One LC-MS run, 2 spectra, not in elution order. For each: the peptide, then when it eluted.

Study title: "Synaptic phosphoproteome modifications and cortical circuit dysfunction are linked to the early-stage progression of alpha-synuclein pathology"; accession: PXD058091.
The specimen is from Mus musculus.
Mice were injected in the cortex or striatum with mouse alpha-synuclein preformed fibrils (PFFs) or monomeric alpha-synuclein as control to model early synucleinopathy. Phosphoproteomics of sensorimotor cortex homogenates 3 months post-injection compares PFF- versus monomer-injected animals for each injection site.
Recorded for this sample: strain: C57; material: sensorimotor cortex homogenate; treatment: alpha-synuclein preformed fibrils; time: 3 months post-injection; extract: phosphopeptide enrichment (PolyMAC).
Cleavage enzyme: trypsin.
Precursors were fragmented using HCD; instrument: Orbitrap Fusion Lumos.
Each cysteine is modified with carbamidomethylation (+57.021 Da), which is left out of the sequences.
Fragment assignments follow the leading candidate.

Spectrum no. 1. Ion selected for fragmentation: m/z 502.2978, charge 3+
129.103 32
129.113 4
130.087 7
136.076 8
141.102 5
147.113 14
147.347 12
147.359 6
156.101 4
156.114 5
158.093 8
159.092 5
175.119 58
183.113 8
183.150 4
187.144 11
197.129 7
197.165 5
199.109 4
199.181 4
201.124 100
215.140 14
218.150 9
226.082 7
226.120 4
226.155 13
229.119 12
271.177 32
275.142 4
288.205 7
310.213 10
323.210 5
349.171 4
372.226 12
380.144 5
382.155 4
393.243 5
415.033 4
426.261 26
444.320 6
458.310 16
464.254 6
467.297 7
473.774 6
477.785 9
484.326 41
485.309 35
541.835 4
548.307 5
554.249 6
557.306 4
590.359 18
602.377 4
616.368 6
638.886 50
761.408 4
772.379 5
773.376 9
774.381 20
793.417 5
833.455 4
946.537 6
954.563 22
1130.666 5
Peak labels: y1 +K at 147.113, y2 +A at 218.150, y4 +LL at 444.320, y6 +GD at 616.368, y9 +PQL at 954.563, y9^2 at 477.785, y10^2 +K at 541.835, y11^2 +P at 590.359, y12^2 +P at 638.886, y12^3 at 426.261, b2 +DL at 229.119, b9 at 946.537, b9^2 at 473.774, y1-H2O at 129.103, y1-NH3 at 130.087, a2 at 201.124, int PPK at 323.210, int KPQL at 467.297
Suggested sequence: DLPPKPQLGDLLAK (0.99)
Eluted at 65.5 min

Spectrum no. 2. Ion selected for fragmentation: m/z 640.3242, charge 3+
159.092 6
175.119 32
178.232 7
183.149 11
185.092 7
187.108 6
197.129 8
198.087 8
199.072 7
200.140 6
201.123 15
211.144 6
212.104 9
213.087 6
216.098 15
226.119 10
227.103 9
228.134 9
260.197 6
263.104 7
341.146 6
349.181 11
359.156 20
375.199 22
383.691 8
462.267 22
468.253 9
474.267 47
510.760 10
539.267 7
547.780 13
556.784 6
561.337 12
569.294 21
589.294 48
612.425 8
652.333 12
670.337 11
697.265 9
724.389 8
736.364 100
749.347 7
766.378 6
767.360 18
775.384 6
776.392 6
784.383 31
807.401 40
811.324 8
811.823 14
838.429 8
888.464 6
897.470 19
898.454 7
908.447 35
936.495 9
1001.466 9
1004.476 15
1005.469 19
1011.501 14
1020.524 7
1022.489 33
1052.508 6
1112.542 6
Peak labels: y1 +R at 175.119, y3 +AE at 375.199, y4 +V at 474.267, y5 +D at 589.294, y6 +F at 736.364, y7 +A at 807.401, y8 +T at 908.447, y9 +N at 1022.489, b3 +KDD at 359.156, b5 +PL at 569.294, b6 +T at 670.337, b7 +N at 784.383, b8 +L at 897.470, b9 +N at 1011.501, b10^2 +T at 556.784, y9-H2O at 1004.476, y9-NH3 at 1005.469, b2-H2O at 226.119, b2-NH3 at 227.103, b3-H2O at 341.146, b6-H2O at 652.333, b7-H2O at 766.378, b7-NH3 at 767.360, b7-H2O^2 at 383.691, b10-H2O^2 at 547.780, int PL-CO at 183.149, int DP-CO at 185.092, int TN-H2O at 198.087, int NL-CO at 200.140, int PL at 211.144, int DP at 213.087, int TN at 216.098, int NL at 228.134, int FD at 263.104
Suggested sequence: KDDPLTNLNTAFDVAER (0.99)
Eluted at 74.9 min